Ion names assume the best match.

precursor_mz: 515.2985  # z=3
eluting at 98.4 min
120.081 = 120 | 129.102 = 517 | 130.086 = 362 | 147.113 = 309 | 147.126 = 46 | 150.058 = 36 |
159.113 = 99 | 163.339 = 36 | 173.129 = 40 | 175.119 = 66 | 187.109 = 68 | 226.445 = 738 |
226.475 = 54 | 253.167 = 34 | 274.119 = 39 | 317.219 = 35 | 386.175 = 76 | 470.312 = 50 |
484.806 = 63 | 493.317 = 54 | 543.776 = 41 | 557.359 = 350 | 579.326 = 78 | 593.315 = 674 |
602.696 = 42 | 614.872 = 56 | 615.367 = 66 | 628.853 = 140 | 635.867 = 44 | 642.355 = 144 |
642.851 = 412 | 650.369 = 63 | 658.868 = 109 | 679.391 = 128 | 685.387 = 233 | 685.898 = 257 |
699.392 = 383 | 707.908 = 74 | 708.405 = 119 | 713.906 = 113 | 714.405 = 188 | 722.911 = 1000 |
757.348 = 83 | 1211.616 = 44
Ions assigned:
* 722.911 = y12++
* 593.315 = b10++
* 129.102 = y1-H2O
* 642.851 = b11++
* 699.392 = b12++
* 130.086 = y1-NH3
* 557.359 = y9++
* 147.113 = y1
* 714.405 = y12-H2O++ isotope
* 679.391 = y11++
* 713.906 = y12-H2O++
* 159.113 = a2
* 187.109 = b2
* 614.872 = y10++
Match: VSEDLRSRIEVLK
Reliability: 0.99
Next best: none
PTMs: none; Theoretical neutral mass: 1542.8730 Da; Share of listed intensity explained: 61%; Bonds covered: 7 of 12; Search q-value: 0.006; From protein: Fibrinogen alpha chain (FGA, P02671); Position in protein: 130-142; Precursor neutral mass: 1542.874 Da; Order not shown by the fragments: L5-E10

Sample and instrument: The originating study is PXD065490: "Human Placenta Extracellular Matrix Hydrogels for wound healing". The specimen is from Homo sapiens. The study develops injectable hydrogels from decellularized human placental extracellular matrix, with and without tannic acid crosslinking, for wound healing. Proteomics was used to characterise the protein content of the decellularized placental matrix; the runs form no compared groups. Recorded for this sample: material: decellularized placental extracellular matrix. Digest: trypsin. Data were collected on Orbitrap Exploris 480.